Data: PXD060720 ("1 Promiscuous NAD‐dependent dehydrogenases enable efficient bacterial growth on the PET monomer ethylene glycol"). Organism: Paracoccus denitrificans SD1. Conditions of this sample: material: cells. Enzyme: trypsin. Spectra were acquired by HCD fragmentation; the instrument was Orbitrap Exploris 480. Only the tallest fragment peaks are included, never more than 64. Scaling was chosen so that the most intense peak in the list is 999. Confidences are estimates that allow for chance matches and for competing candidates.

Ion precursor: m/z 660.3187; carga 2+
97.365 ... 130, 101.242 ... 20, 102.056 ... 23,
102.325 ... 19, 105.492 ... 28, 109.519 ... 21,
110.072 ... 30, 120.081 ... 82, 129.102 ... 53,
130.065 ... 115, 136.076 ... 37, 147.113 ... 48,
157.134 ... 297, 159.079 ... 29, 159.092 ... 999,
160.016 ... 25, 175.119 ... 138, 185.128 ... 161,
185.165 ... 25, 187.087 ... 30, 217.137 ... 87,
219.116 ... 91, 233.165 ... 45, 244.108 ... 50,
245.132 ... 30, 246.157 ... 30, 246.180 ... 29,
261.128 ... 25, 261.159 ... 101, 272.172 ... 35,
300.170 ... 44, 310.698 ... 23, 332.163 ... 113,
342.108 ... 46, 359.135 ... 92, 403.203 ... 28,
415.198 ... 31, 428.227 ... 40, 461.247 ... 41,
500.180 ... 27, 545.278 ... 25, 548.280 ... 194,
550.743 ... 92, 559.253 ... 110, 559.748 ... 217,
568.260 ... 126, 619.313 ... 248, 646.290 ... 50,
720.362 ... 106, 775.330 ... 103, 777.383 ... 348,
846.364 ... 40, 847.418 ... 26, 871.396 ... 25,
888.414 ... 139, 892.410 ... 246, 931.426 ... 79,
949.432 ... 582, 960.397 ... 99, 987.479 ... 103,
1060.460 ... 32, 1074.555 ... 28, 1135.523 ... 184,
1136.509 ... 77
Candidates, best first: {"ALWGDGTASSQAR": "high, 99%"}
Modified residues: none
Monoisotopic mass: 1318.6266 Da
Error: -2.8 ppm
Intensity explained: 63%
Bond coverage: 10 of 12
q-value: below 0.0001
Source protein: Periplasmic glucan biosynthesis protein, MdoG (Pden_4350, A1BA70)
Neutral mass: 1318.623 Da
Order not shown by the fragments: A1-L2, S10-Q11
Fragment matches:
a2 157.134
Imm-W 159.092
y1 175.119
b2 185.128
internal WG 244.108
y2 246.157
internal LW 300.170
internal WGD 359.135
b4 428.227
y4 461.247
y5 548.280
y11-H2O++ 559.253
y11-NH3++ 559.748
y11++ 568.260
y6 619.313
y7 720.362
y8 777.383
y9 892.410
y10-H2O 931.426
y10 949.432